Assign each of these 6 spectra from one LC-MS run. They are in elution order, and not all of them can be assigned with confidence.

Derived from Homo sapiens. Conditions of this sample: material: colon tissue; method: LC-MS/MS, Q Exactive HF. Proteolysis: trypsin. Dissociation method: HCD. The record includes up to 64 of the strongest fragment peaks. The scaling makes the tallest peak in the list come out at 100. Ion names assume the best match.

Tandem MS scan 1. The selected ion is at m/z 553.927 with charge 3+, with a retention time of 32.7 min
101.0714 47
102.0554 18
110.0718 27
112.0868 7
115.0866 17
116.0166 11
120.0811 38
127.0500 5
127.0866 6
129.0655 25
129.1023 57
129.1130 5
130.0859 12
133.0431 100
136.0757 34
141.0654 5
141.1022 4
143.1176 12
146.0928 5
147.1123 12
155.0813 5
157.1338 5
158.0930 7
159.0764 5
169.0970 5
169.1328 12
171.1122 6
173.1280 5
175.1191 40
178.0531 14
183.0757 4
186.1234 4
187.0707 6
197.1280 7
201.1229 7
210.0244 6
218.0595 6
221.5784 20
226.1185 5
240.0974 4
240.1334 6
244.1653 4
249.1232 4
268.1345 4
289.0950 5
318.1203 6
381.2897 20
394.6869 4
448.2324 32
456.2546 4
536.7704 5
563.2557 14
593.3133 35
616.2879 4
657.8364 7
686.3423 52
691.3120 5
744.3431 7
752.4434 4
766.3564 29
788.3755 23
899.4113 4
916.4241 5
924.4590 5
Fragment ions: 101.0714 is a2, 102.0554 is imm(E), 112.0868 is imm(R-NH3), 129.0655 is b2, 129.1130 is imm(R), 133.0431 is imm(C(cam)), 158.0930 is y1-NH3, 175.1191 is y1, 289.0950 is b3, 318.1203 is y2-NH3, 394.6869 is y6++, 448.2324 is y3, 456.2546 is int(GELR), 536.7704 is y8++, 563.2557 is y4, 593.3133 is y9++, 657.8364 is y10++, 686.3423 is y11++, 691.3120 is y5, 744.3431 is b7, 766.3564 is y12++, 788.3755 is y6, 899.4113 is y7-NH3, 916.4241 is y7
What it could be:
#1 GAC(cam)GELRQPQDIC(cam)R (confidence 0.99)
Intensity explained: 54%
Bonds covered: 11 of 13

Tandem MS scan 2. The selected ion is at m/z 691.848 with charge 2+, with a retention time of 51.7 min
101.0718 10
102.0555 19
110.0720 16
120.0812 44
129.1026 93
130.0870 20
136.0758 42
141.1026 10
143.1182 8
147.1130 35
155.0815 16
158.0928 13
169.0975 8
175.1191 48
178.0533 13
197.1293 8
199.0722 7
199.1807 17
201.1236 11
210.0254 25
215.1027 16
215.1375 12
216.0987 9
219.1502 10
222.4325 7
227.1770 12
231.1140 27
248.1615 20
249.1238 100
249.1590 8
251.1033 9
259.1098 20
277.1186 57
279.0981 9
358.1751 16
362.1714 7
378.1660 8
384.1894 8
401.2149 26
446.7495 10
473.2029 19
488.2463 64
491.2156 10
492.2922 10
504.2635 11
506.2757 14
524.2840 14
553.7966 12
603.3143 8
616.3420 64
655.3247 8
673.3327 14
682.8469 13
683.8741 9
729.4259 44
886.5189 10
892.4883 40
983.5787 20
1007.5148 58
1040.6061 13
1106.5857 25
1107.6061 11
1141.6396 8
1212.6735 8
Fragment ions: 102.0555 is a1, 120.0812 is imm(F), 136.0758 is imm(Y), 158.0928 is y1-NH3, 175.1191 is y1, 215.1027 is int(VD), 249.1238 is a2, 251.1033 is int(DY-CO), 259.1098 is b2-H2O, 277.1186 is b2, 279.0981 is int(DY), 358.1751 is b3-H2O, 362.1714 is int(FVD), 378.1660 is int(VDY), 384.1894 is y3-NH3, 401.2149 is y3, 446.7495 is y7++, 473.2029 is b4-H2O, 488.2463 is y4, 491.2156 is b4, 504.2635 is y8++, 553.7966 is y9++, 616.3420 is y5, 682.8469 is precursor-H2O++, 729.4259 is y6, 892.4883 is y7, 1007.5148 is y8, 1106.5857 is y9
What it could be:
#1 EFVDYLKSPER (confidence 0.90)
Intensity explained: 60%
Bonds covered: 8 of 10

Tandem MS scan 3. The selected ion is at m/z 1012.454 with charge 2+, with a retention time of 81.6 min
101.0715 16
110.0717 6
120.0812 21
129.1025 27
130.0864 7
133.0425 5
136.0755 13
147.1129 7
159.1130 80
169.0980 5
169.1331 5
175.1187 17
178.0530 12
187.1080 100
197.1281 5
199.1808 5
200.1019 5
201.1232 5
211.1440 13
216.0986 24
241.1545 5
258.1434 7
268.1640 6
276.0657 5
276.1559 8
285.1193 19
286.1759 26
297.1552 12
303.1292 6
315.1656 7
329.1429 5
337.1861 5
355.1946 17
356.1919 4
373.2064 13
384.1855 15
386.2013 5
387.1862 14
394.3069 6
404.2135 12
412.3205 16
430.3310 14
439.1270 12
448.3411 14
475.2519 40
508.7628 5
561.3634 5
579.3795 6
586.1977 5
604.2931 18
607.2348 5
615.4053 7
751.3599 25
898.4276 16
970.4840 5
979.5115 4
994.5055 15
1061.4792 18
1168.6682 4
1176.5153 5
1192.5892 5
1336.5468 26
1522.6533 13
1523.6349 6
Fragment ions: 101.0715 is imm(Q), 120.0812 is imm(F), 129.1025 is y1-H2O, 130.0864 is y1-NH3, 133.0425 is imm(C(cam)), 136.0755 is imm(Y), 147.1129 is y1, 159.1130 is a2, 169.0980 is b2-H2O, 187.1080 is b2, 200.1019 is int(AQ), 258.1434 is y2-H2O, 268.1640 is b3-H2O, 276.0657 is int(C(cam)D), 276.1559 is y2, 286.1759 is b3, 329.1429 is int(EAQ), 355.1946 is b4-H2O, 373.2064 is b4, 386.2013 is y3-H2O, 387.1862 is y3-NH3, 404.2135 is y3, 439.1270 is int(C(cam)DY), 475.2519 is y4, 586.1977 is int(C(cam)DYF), 604.2931 is y5, 751.3599 is y6, 898.4276 is y7, 1061.4792 is y8, 1176.5153 is y9, 1336.5468 is y10, 1522.6533 is y12
What it could be:
#1 SVVSQ(deam)SVC(cam)DYFFEAQEK (confidence 0.80)
#2 SVVSQSVC(cam)DYFFEAQEK isolated at M+1 (confidence 0.20)

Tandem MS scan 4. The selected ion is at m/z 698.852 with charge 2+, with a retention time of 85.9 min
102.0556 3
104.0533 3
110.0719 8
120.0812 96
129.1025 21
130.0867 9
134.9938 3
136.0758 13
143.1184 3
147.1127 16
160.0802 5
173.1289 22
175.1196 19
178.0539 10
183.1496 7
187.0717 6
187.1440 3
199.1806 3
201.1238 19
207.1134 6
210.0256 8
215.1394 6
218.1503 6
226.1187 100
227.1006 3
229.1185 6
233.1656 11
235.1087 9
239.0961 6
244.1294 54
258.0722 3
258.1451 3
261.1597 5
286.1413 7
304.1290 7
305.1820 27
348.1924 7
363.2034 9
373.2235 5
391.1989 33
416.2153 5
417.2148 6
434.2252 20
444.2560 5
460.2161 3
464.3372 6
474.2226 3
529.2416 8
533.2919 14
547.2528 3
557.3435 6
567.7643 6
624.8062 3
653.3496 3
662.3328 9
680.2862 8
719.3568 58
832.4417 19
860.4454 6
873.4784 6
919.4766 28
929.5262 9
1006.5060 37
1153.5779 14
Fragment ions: 102.0556 is imm(E), 120.0812 is imm(F), 129.1025 is y1-H2O, 130.0867 is y1-NH3, 147.1127 is y1, 187.0717 is int(GE), 201.1238 is y2-NH3, 207.1134 is int(FS-CO), 218.1503 is y2, 226.1187 is b2-H2O, 229.1185 is int(EV), 233.1656 is int(LF-CO), 235.1087 is int(FS), 244.1294 is b2, 258.1451 is int(SIG), 261.1597 is int(LF), 286.1413 is int(GEV), 305.1820 is y3, 348.1924 is int(LFS), 363.2034 is a3, 391.1989 is b3, 416.2153 is y4-H2O, 434.2252 is y4, 460.2161 is b4-H2O, 533.2919 is y5, 547.2528 is b5-H2O, 662.3328 is y6, 719.3568 is y7, 832.4417 is y8, 919.4766 is y9, 1006.5060 is y10, 1153.5779 is y11
What it could be:
#1 (carb)-SLFSSIGEVESAK (confidence 0.99)
Intensity explained: 76%
Bonds covered: 11 of 12

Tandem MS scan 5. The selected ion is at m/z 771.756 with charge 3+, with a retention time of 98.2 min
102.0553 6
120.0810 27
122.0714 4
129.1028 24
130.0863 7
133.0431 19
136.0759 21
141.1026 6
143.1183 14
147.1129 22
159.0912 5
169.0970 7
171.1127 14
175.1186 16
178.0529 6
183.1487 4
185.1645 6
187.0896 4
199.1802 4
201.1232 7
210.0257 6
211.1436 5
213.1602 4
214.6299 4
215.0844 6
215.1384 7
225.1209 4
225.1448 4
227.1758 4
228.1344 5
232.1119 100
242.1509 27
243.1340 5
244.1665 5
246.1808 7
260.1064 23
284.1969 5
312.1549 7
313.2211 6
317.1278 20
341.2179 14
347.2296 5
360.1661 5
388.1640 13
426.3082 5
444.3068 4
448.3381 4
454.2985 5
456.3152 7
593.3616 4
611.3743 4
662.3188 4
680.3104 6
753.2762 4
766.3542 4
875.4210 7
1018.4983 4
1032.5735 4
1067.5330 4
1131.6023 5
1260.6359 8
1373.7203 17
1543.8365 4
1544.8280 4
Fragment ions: 102.0553 is imm(E), 129.1028 is y1-H2O, 130.0863 is y1-NH3, 133.0431 is a1, 147.1129 is y1, 228.1344 is int(VGA), 232.1119 is a2, 242.1509 is int(GAL), 260.1064 is b2, 284.1969 is int(ALV), 317.1278 is b3, 341.2179 is int(VGAL), 347.2296 is y3, 388.1640 is b4, 1131.6023 is y10, 1260.6359 is y11, 1373.7203 is y12, 1543.8365 is y14, 1544.8280 is y14 isotope
What it could be:
#1 C(cam)VGALVGLAVLELNNKEADSIK (confidence 0.90)
Intensity explained: 53%
Bonds covered: 9 of 21

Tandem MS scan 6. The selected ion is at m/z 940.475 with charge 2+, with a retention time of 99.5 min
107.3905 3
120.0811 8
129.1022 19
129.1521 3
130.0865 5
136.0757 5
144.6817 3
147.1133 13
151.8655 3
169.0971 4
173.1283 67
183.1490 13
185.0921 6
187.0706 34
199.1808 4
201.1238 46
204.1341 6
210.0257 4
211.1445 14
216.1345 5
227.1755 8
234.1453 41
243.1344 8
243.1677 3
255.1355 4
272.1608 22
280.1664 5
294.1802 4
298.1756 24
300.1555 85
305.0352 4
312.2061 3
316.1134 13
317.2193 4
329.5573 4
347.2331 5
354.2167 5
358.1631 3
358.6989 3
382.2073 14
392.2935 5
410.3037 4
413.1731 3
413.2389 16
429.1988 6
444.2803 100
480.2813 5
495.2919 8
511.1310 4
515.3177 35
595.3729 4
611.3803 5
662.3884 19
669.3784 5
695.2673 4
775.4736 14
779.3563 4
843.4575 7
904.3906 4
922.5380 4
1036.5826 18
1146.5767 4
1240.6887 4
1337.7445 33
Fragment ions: 120.0811 is imm(F), 129.1022 is y1-H2O, 130.0865 is y1-NH3, 147.1133 is y1, 169.0971 is int(AP), 173.1283 is a2, 183.1490 is int(PL-CO), 187.0706 is int(AD), 201.1238 is b2, 211.1445 is int(PL), 216.1345 is y2-H2O, 234.1453 is y2, 272.1608 is b3, 280.1664 is int(PLS-H2O), 298.1756 is int(PLS), 300.1555 is int(LAD), 347.2331 is y3, 444.2803 is y4, 515.3177 is y5, 662.3884 is y6, 775.4736 is y7, 922.5380 is y8, 1036.5826 is y9
What it could be:
#1 SLADDN(deam)NLNFLFAPLSK (confidence 0.50)
#2 SLADDNN(deam)LNFLFAPLSK (confidence 0.50)